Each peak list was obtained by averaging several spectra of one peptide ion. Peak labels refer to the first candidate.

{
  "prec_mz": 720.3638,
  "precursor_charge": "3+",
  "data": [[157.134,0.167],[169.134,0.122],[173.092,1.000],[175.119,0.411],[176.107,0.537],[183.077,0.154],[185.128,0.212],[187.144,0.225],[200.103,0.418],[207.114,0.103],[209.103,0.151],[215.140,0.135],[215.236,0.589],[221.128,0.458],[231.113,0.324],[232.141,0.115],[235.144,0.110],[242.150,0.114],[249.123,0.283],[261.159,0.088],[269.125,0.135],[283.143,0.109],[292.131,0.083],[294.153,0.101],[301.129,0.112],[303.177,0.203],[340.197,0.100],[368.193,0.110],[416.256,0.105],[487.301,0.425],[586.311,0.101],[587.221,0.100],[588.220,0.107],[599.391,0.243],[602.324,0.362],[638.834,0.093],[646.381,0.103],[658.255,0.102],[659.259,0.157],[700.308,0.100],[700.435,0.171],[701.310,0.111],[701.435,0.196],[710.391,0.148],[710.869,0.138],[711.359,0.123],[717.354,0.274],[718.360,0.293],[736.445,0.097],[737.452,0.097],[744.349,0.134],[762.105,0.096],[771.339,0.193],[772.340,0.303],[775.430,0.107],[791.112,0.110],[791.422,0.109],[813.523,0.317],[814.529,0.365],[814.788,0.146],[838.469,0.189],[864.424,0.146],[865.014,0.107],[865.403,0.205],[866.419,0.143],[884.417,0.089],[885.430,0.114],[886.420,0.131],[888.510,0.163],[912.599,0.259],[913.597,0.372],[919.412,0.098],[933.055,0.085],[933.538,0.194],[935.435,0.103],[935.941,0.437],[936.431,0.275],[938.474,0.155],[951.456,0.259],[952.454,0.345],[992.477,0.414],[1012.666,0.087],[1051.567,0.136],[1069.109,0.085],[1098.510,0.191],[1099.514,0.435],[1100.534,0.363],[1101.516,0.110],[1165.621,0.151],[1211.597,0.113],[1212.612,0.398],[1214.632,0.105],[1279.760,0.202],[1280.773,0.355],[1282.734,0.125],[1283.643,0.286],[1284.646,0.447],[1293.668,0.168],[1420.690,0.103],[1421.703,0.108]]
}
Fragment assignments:
* 175.12 = y1
* 183.08 = b2-NH3
* 200.10 = b2
* 638.83 = y10-NH3^2
* 646.38 = y5
* 775.43 = y6
* 866.42 = b7
* 888.51 = y7
* 1051.57 = y8
* 1165.62 = y9
* 1293.67 = y10
Possible peptides:
  AQFYQN(deam)LQNYLETELKR [probable]
Formula: C97H147N25O31
Protein match: Exodeoxyribonuclease III (xthA, P09030)
Protein's organism: Escherichia coli
Residues the ladder does not order: A1-Q2, F3-L7, T13-K16

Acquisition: The sample was sourced from Escherichia coli. Fragmentation technique: HCD.